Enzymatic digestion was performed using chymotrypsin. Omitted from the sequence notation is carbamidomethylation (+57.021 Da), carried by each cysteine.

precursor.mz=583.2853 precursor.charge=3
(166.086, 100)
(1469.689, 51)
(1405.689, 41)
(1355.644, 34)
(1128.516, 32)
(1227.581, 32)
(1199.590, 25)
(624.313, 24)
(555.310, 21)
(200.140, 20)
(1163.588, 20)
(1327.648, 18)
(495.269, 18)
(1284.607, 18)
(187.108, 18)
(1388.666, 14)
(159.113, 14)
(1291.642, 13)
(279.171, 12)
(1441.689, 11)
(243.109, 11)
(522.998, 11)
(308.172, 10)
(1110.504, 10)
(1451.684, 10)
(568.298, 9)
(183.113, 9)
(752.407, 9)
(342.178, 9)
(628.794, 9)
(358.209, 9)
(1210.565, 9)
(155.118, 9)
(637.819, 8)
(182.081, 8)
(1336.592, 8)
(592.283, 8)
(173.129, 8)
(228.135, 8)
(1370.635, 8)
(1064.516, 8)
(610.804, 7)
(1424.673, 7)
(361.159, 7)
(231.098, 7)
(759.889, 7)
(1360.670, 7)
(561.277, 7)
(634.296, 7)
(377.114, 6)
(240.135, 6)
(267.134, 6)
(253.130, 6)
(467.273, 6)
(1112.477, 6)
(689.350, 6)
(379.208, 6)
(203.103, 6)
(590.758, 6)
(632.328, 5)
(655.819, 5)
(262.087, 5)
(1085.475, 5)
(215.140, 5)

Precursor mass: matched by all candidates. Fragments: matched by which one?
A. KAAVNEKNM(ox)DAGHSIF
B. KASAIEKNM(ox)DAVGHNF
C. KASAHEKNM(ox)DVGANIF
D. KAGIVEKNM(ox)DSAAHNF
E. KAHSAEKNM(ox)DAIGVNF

Answer: C, KASAHEKNM(ox)DVGANIF.

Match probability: 0.99
Fragment matches: 166.086 -> y1 | 183.113 -> b2-NH3 | 200.140 -> b2 | 228.135 -> internal NI | 243.109 -> internal GAN | 262.087 -> internal NM(ox) | 279.171 -> y2 | 342.178 -> internal VGAN | 358.209 -> b4 | 377.114 -> internal NM(ox)D | 467.273 -> a5 | 495.269 -> b5 | 624.313 -> b6 | 634.296 -> b12-NH3^2 | 752.407 -> b7 | 1064.516 -> b10-CH4SO | 1110.504 -> b10-H2O | 1128.516 -> b10 | 1163.588 -> b11-CH4SO | 1199.590 -> a11 | 1210.565 -> b11-NH3 | 1227.581 -> b11 | 1284.607 -> b12 | 1291.642 -> b13-CH4SO | 1327.648 -> a13 | 1355.644 -> b13 | 1405.689 -> b14-CH4SO | 1441.689 -> a14 | 1451.684 -> b14-H2O | 1469.689 -> b14